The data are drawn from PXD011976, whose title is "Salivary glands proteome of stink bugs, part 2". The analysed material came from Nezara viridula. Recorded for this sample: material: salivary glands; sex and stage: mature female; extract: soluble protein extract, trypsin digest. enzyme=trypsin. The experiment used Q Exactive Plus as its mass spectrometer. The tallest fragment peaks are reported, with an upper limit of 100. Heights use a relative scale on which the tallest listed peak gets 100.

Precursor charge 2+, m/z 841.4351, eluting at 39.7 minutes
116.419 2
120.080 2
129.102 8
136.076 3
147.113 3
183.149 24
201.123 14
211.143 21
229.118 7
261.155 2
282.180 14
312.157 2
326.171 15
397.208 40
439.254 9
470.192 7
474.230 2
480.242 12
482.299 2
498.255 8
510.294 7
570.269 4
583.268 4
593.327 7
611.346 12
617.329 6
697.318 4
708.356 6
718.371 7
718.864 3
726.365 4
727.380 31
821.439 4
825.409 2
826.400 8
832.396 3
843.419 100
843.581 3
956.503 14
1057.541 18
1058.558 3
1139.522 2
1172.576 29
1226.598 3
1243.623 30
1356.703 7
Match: DLPLADTIPENELNK (very strong, 99%)
Modified residues: none
Formula: C73H120N18O27
Precursor mass error: -0.8 ppm
Backbone bonds with an ion: 10 of 14
From protein: RanBP2-type domain-containing protein (NEZAVI_LOCUS11291, A0A9P0HI04)
Interpreted peaks: y1-H2O (129.102) | y1 (147.113) | LP-CO internal (183.149) | a2 (201.123) | LP internal (211.143) | b2 (229.118) | y2 (261.155) | PLA internal (282.180) | b3 (326.171) | PLAD internal (397.208) | b4 (439.254) | a5 (482.299) | PLADT internal (498.255) | b5 (510.294) | PENEL internal (583.268) | y5 (617.329) | PENELN internal (697.318) | b7-H2O (708.356) | y13-H2O++ (718.371) | y13-NH3++ (718.864) | b7 (726.365) | y13++ (727.380) | b8-H2O (821.439) | y7-H2O (825.409) | y7-NH3 (826.400) | y7 (843.419) | y8 (956.503) | y9 (1057.541) | y10 (1172.576) | y11-NH3 (1226.598) | y11 (1243.623) | y12 (1356.703)